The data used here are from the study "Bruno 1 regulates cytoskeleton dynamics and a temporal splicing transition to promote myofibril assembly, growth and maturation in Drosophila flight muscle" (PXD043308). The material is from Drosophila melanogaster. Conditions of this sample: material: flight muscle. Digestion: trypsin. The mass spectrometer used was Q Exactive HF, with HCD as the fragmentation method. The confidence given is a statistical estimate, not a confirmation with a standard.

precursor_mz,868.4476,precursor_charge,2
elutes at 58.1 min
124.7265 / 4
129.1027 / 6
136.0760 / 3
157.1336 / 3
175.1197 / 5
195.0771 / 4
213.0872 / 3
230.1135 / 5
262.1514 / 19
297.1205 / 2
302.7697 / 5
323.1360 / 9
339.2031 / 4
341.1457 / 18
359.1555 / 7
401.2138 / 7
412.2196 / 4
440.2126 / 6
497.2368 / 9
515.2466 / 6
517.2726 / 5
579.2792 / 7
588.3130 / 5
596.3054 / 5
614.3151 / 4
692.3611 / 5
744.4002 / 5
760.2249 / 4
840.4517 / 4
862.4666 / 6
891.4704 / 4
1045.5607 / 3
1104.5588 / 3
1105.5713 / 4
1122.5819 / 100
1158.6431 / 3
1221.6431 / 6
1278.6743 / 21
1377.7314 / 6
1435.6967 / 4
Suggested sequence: ETQVGVPYGILTTDSR
Conf.: very high, 99%
Elemental formula: C75H122N20O27
Calculated monoisotopic mass: 1734.8788 Da
Measured neutral mass: 1734.881 Da
Order not fixed by the main ion series: E1-Q3, P7-Y8, G9-I10, T12-D14
Fragment ions: y1 175.1197; y2 262.1514; y5 579.2792; y6 692.3611; y8 862.4666; y10 1122.5819; y11 1221.6431; y12 1278.6743; y13 1377.7314; b3 359.1555; b5 515.2466; b6 614.3151; y10-H2O 1104.5588; y14-H2O++ 744.4002; b2-H2O 213.0872; b3-H2O 341.1457; b4-H2O 440.2126; b5-H2O 497.2368; b6-H2O 596.3054; int. TQ 230.1135; imm. Y 136.0760; y10-H2O iso1 1105.5713